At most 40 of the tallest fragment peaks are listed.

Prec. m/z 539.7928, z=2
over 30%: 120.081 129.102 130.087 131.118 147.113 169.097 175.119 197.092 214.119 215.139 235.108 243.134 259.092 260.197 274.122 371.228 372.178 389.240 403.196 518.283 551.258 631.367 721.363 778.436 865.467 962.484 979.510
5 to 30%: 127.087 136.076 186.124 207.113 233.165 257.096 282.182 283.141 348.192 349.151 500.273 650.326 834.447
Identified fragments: 147.113 y1+ +K | 260.197 y2+ +L | 389.240 y3+ +E | 518.283 y4+ +E | 631.367 y5+ +L | 778.436 y6+ +F | 865.467 y7+ +S | 979.510 y8+ +N | 214.119 b2+ +VN | 129.102 y1-H2O+ | 130.087 y1-NH3+ | 371.228 y3-H2O+ | 500.273 y4-H2O+ | 962.484 y8-NH3+ | 197.092 b2-NH3+ | 283.141 b3-H2O+ | 186.124 a2+ | 207.113 SF-CO internal | 215.139 LE-CO internal | 235.108 SF internal | 243.134 LE internal | 259.092 EE internal | 348.192 SFL internal | 349.151 NSF internal | 372.178 LEE internal | 120.081 F immonium
Peptide: VNSFLEELK
Confidence: 0.99
Competing matches: none found
Mods: none | Theoretical neutral mass: 1077.5706 Da | Mass error: +0.4 ppm | Share of listed intensity explained: 71% | Cleavages seen: 8 of 8 | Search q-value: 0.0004 | Neutral mass: 1077.571 Da

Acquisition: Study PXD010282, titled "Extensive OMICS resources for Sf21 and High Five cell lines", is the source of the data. The study's record names Spodoptera frugiperda and Trichoplusia ni. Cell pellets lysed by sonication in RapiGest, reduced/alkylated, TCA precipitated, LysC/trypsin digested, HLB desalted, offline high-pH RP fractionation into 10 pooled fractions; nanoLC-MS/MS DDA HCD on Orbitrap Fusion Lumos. Proteins were digested with trypsin. Peaks come from MaxQuant's processed lists, in which most multiply charged fragments are given as 1+.